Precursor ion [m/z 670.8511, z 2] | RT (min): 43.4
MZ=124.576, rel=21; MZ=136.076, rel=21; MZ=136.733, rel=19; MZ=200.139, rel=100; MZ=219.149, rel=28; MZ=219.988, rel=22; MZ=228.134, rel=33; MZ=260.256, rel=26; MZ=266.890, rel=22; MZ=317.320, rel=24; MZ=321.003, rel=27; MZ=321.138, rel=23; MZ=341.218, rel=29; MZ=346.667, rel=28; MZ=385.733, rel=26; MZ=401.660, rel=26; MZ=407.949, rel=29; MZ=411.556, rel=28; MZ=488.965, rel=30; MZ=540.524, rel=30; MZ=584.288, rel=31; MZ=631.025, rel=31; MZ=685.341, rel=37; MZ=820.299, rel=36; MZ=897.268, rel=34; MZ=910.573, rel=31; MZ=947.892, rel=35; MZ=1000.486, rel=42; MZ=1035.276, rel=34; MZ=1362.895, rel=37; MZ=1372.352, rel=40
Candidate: NLLTDVTGNTHR (probable, 90%)
Mods: none; Theoretical neutral mass: 1339.6844 Da; Precursor error: +2.4 ppm; Share of listed intensity explained: 28%; Bond coverage: 4 of 11; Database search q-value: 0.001; Organism: Candidatus Thiodictyon
Interpreted peaks: 200.139 [a2], 228.134 [b2], 341.218 [b3], 584.288 [y5], 685.341 [y6], 1000.486 [y9]

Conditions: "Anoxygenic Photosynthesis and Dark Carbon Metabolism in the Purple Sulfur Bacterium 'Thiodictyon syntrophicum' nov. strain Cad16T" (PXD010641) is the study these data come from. Organism: Candidatus Thiodictyon syntrophicum str. Cad16. Cell pellets lysed in sodium deoxycholate, sonicated, digested with iST kit; nanoLC C18 column, Q Exactive DDA, label-free quantification with MaxQuant. Sample details: strain: Cad16T; genome: GCA_002813775.1; material: cells from in situ dialysis bag culture; medium: autotrophic Pfennig's medium II; setting: Lake Cadagno chemocline, in situ. The proteins had been digested by trypsin. The peptide ions were fragmented by HCD; the mass spectrometer was Q Exactive.